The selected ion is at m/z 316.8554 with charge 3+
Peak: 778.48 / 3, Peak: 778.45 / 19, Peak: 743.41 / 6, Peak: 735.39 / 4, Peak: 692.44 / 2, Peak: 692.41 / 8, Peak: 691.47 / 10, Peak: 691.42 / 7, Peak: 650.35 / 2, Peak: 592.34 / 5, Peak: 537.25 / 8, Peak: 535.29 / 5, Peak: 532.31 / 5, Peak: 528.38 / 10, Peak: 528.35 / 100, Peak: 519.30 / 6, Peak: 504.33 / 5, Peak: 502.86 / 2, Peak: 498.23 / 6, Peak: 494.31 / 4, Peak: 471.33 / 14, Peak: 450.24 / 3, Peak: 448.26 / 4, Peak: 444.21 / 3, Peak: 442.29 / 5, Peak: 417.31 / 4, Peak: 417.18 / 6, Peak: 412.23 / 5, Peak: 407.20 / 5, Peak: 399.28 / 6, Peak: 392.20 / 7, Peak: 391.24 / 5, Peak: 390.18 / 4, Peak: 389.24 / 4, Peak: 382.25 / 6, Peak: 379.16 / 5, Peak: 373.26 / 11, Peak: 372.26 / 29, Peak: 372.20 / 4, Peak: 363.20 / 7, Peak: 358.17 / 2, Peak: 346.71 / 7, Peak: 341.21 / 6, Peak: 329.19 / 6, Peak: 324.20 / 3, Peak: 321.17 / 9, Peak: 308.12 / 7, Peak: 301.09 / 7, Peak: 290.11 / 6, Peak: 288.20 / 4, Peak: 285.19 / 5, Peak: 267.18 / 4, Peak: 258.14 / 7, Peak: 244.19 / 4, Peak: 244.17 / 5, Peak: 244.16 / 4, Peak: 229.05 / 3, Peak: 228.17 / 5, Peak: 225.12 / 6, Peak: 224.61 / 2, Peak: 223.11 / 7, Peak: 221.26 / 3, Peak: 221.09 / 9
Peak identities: 528.35 = y5, 372.26 = y3, 778.45 = y7, 471.33 = y4, 258.14 = b3, 691.42 = y6, 382.25 = internal GVKP, 285.19 = internal GVK, 379.16 = internal ASYG, 448.26 = internal YGVK, 244.16 = y2
Likeliest peptide: VASYGVKPK
Assignment confidence: 99%
Runners-up: none
Modifications: none | Monoisotopic mass: 947.5440 Da | Mass error: +0.4 ppm | Matched intensity: 42% | Measured neutral mass: 947.544 Da | Order taken from the database: V1-A2, P8-K9

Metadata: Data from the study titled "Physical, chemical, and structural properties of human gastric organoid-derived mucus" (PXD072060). Species in the dataset: Homo sapiens and Sus scrofa domesticus. The sample: material: bioengineered gastric mucus (organoid air-liquid interface monolayer); strain: gastric organoid. Protease used: trypsin. Recorded on Bruker Daltonics timsTOF series.